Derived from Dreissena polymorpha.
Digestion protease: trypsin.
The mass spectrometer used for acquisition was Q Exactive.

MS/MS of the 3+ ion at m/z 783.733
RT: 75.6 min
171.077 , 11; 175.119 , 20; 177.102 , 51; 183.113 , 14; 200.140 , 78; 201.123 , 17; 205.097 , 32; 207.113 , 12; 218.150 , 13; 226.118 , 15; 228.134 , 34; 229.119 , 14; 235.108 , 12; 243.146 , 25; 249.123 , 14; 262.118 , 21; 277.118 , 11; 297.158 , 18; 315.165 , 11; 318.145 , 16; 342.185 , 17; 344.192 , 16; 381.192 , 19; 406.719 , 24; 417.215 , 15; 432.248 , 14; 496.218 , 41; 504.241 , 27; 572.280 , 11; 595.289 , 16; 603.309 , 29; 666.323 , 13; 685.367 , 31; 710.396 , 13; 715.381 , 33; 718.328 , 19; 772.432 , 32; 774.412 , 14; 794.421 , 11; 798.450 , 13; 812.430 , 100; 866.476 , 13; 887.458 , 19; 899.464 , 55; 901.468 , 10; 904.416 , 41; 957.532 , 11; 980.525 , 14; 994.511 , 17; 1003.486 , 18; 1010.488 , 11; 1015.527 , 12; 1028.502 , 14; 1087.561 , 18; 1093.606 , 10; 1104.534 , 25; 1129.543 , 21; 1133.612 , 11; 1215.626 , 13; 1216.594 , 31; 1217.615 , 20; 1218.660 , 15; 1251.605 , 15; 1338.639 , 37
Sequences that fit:
1) NKTPMLLTSFSTESPPWDVAK | 99%
Calculated monoisotopic mass: 2348.1722 Da; Bonds covered: 13 of 20; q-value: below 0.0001; Measured neutral mass: 2348.177 Da; Order taken from the database: N1-K2, P4-M5, T8-F10, P16-W17, D18-V19, A20-K21
Annotated peaks: y2-H2O = 200.140 | y2-NH3 = 201.123 | y2 = 218.150 | b2-NH3 = 226.118 | b2 = 243.146 | internal-PML = 342.185 | b3 = 344.192 | internal-PPW = 381.192 | y7 2+ = 406.719 | y4 = 432.248 | internal-PPWD = 496.218 | b5 = 572.280 | internal-PPWDV = 595.289 | internal-PPWDVA = 666.323 | b6 = 685.367 | y6 = 715.381 | y7-H2O = 794.421 | b7 = 798.450 | y7 = 812.430 | y8 = 899.464 | y18-H2O 2+ = 994.511 | y18 2+ = 1003.486 | y9-H2O = 1010.488 | y9 = 1028.502 | y10 = 1129.543 | b10 = 1133.612 | y11 = 1216.594